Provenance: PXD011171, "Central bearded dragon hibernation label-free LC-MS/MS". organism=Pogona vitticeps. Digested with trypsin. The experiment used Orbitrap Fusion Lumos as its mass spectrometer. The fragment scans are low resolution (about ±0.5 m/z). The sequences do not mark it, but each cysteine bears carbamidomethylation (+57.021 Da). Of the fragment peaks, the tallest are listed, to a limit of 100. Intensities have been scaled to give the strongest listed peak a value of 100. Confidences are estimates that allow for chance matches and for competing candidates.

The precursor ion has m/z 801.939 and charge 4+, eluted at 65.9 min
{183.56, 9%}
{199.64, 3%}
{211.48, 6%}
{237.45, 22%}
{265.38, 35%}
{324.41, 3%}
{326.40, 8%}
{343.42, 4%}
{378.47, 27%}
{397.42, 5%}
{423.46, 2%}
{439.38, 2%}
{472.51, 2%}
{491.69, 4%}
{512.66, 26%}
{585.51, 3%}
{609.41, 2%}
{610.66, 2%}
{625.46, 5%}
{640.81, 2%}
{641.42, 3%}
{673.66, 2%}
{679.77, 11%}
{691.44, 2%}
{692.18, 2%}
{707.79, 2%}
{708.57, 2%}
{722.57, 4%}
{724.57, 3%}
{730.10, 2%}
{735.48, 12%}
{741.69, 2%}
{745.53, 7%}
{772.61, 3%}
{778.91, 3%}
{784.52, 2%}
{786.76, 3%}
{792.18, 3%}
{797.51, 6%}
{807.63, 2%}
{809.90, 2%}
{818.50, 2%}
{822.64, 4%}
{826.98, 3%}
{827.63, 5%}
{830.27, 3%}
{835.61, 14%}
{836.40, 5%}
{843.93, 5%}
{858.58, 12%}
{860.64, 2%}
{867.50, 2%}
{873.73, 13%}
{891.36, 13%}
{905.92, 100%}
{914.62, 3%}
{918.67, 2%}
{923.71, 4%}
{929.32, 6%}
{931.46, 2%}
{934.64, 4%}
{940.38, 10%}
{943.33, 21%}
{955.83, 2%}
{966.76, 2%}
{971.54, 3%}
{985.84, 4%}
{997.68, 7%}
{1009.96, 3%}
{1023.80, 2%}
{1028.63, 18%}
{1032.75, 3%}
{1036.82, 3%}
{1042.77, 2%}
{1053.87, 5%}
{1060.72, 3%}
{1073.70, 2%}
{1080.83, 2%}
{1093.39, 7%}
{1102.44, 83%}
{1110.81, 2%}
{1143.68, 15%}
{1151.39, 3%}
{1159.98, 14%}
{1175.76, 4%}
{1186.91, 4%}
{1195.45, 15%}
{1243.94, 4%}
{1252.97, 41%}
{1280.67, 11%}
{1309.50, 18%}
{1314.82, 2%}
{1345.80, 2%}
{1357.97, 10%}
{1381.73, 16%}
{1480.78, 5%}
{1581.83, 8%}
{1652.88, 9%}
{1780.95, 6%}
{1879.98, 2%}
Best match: TYILPLDADPLLVKATVTHDGILCLEAPR
Probability: 99%
Lower-ranked matches: nothing close
Mods: only the fixed ones
Formula: C145H238N36O43S
Monoisotopic mass: 3203.7264 Da
Share of listed intensity explained: 65%
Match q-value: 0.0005
Residues the ladder does not order: T1-Y2, L25-E26, A27-R29
Labelled peaks: {"265.38": "b2", "343.42": "y3", "378.47": "b3", "585.51": "y5", "691.44": "y12^2+", "735.48": "y20^3+", "745.53": "y6", "826.98": "y15^2+", "835.61": "y23^3+", "858.58": "y7", "891.36": "y16^2+", "905.92": "y25^3+", "940.38": "y17^2+", "943.33": "y26^3+", "971.54": "y8", "1028.63": "y9", "1053.87": "y19^2+", "1102.44": "y20^2+", "1143.68": "y10", "1159.98": "y21^2+", "1195.45": "y22^2+", "1252.97": "y23^2+", "1280.67": "y11", "1309.50": "y24^2+", "1357.97": "y25^2+", "1381.73": "y12", "1480.78": "y13", "1581.83": "y14", "1652.88": "y15", "1780.95": "y16", "1879.98": "y17"}